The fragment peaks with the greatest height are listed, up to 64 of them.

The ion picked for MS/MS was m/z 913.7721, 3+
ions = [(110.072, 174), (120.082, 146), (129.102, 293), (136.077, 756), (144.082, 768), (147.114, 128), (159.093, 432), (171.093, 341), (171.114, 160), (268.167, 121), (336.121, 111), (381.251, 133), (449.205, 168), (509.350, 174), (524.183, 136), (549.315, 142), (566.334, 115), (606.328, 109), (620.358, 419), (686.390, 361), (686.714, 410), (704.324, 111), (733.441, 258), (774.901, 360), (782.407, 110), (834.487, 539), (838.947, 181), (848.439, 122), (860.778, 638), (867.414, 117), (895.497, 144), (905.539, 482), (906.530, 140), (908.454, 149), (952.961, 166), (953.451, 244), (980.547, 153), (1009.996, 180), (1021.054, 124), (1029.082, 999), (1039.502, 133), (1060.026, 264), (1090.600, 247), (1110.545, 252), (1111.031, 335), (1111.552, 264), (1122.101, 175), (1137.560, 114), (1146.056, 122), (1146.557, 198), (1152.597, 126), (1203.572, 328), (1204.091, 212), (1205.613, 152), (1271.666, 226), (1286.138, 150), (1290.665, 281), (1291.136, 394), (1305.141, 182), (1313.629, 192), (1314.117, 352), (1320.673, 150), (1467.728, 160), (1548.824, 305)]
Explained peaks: Y immonium at 136.077, y7 at 834.487, y5 at 620.358, y22^2 at 1203.572, y19^2 at 1060.026, y6 at 733.441, y20^2 at 1110.545, y10 at 1090.600, y21^2 isotope at 1146.557, y24^2 at 1313.629, H immonium at 110.072, b4 at 449.205, y17^2 at 952.961, b2 at 171.114, y13 at 1467.728, y11 at 1205.613, y12 at 1320.673, F immonium at 120.082, y4 at 549.315, y21^2 at 1146.056, y15^2 at 867.414, y21-NH3^2 at 1137.560, b7-H2O at 704.324, GYD internal at 336.121
Peptide: LGYDATTLGNHEFDDGQATLANFIR
Confidence: 90%
Modifications: none
Share of listed intensity explained: 34%
Bond coverage: 16 of 24
From protein: Multifunctional 2',3'-cyclic-nucleotide 2'-phosphodiesterase/5'-nucleotidase/3'-nucleotidase (C3Y92_01290, A0A4P6HHW5)
Residues: 112-136
Neutral mass: 2738.294 Da

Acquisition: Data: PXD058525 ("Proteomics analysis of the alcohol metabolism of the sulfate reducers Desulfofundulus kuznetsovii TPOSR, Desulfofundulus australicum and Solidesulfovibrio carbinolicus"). Experimental condition: material: cells; genotype: wild type; treatment: electron donor: methanol; dose: 20 mM; medium: sulfate basal medium with cobalt and vitamin B12; time: mid-exponential phase. Digestion protease: trypsin. The instrument in this experiment was Orbitrap Exploris 480; ions were fragmented by HCD.